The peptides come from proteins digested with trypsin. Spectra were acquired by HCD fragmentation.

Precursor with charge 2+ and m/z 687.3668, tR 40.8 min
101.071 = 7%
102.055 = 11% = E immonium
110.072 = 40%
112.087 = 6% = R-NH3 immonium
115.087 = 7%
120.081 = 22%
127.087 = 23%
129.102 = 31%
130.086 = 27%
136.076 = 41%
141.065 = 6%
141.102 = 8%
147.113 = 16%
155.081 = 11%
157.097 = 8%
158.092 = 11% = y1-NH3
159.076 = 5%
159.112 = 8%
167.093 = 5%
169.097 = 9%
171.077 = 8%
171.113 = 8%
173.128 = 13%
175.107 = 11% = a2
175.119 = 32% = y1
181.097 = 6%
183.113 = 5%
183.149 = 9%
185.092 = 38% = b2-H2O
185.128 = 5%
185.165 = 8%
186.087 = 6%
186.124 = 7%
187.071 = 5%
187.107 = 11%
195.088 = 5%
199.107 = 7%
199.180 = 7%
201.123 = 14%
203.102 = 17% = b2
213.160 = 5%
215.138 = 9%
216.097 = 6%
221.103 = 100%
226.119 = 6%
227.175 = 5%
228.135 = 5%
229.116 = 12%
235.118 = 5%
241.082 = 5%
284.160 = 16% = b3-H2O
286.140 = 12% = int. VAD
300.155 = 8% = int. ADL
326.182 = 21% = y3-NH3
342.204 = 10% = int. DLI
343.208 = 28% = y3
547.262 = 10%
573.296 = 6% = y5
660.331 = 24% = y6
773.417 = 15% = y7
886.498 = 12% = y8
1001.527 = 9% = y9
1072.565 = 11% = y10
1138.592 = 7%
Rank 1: TTVADLISTEPAR
Chance of being right: 99%
PTMs: none; Molecular formula: C58H100N16O22; Calculated mass: 1372.7198 Da; Intensity explained: 34%; Backbone bonds with an ion: 9 of 12; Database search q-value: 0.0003; Measured neutral mass: 1372.719 Da